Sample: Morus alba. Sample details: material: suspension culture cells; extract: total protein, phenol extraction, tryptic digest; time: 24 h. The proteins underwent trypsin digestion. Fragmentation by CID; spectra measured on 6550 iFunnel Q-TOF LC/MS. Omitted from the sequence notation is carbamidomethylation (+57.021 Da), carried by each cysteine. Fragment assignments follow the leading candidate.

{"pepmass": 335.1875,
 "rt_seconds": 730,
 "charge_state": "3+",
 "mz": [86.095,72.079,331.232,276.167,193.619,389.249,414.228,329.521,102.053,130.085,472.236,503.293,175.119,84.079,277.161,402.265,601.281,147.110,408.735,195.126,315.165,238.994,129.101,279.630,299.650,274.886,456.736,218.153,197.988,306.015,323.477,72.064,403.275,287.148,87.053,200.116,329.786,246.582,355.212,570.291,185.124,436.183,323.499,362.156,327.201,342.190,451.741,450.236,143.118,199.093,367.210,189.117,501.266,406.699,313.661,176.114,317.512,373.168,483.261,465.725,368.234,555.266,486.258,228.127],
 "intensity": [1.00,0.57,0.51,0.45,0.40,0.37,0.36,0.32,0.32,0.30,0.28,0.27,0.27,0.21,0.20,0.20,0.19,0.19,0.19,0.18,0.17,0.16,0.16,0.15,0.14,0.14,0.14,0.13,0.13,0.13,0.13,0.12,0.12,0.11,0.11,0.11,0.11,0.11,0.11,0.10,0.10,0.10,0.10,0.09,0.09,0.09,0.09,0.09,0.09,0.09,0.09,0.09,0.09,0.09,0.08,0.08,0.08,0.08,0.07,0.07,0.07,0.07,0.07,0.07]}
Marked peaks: 175.119 is y1 +R, 276.167 is y2 +T, 389.249 is y3 +L, 195.126 is y3(2+), 503.293 is y4 +N, 315.165 is b3 +DKA, 414.228 is b4 +V, 501.266 is b5 +S, 486.258 is y4-NH3, 287.148 is y5-NH3(2+), 483.261 is b5-H2O, 299.650 is b6-NH3(2+), 72.079 is immonium V, 86.095 is immonium L/I
What it could be:
1. DKAVSNLTR (prob. 90%)
Modifications: none | Molecular formula: C41H74N14O15 | Calculated monoisotopic mass: 1002.5458 Da | Mass error: -5.1 ppm | Share of listed intensity explained: 36% | Backbone bonds with an ion: 6 of 8 | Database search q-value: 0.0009 | Residues the ladder does not order: D1-A3